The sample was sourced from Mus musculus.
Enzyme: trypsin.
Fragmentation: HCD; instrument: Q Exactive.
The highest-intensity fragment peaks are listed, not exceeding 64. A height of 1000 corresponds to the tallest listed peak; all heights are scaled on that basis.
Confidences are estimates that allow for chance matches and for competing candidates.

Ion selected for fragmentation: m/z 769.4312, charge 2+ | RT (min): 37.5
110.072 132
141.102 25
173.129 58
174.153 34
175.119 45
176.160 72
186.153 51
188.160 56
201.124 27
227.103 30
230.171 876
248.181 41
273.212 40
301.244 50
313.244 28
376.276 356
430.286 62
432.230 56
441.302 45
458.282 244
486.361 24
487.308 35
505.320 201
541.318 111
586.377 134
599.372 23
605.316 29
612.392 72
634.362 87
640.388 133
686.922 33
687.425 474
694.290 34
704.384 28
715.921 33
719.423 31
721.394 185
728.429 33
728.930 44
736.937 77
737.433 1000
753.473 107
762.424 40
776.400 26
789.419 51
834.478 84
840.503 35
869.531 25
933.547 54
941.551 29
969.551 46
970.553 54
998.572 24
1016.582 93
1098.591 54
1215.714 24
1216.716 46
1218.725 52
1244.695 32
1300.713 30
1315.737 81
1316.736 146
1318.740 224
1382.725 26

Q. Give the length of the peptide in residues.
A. The peptide is 8 residues long.

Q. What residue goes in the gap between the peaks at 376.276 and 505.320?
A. The peaks are 129.044 apart, matching glutamate (E) with residue mass 129.043.

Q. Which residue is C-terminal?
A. It is lysine (K).

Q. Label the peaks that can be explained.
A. 376.276 -> y1 | 505.320 -> y2 | 634.362 -> y3 | 721.394 -> y4 | 834.478 -> y5 | 933.547 -> y6 | 458.282 -> b1 | 605.316 -> b2 | 704.384 -> b3 | 487.308 -> y2-18 | 1016.582 -> y7-64 | 541.318 -> b2-64 | 640.388 -> b3-64 | 753.473 -> b4-64 | 840.503 -> b5-64 | 969.551 -> b6-64 | 1098.591 -> b7-64 | 430.286 -> a1 | 737.433 -> prec-64(2+) | 230.171 -> whole tag | 970.553 -> b6-64 iso1

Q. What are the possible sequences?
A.
1) (tmt)-K(succ)M(ox)VISEEK(tmt) | highly likely

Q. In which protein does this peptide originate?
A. Titin (Ttn, A2ASS6), residues 10125 to 10132.

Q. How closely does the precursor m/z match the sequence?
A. The error is +0.2 ppm relative to the theoretical m/z of 769.4310.

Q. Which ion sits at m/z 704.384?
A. m/z: 704.384 | Ion: b3 | Description: the first 3 residues (KMV), charge 1+